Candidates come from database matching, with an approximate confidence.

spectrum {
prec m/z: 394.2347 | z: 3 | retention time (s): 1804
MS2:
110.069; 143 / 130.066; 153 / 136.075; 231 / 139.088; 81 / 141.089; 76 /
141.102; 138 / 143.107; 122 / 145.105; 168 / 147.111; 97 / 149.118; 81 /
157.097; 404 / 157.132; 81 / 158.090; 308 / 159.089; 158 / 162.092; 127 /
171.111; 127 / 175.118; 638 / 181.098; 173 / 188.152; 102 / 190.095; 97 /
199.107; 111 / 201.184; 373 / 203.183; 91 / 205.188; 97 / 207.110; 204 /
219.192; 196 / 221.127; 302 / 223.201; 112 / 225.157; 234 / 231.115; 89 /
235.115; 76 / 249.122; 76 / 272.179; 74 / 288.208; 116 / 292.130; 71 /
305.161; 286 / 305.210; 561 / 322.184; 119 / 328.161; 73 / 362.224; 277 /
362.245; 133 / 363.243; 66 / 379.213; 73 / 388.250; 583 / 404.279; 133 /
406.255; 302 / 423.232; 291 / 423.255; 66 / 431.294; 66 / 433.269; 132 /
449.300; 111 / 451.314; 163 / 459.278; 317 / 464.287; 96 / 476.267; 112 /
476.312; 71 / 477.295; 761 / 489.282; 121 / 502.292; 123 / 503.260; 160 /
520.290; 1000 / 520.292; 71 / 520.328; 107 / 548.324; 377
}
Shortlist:
  [iTRAQ8plex]-TAALPTFR 99%
Precursor error: -8.1 ppm
From protein: Cell cycle control protein (TMEM30B, A0ABI7YLN8)
Protein positions: 256-263
Observed mass: 1179.682 Da
Order not shown by the fragments: none
Annotation:
mz,ion
158.090,y1-NH3
175.118,y1
305.161,y2-NH3
305.210,cleaved tag
322.184,y2
379.213,y7-H2O 2+
406.255,b1
423.232,y3
449.300,a2
459.278,b2-H2O
477.295,b2
503.260,y4-NH3
520.290,y4
520.328,a3
548.324,b3

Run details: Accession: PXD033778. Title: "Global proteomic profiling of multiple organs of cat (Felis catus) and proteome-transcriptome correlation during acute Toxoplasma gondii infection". This one is from Felis catus. Conditions of this sample: time: 7 days post-infection. Peptides were produced with trypsin as the protease. These spectra were measured on TripleTOF 5600.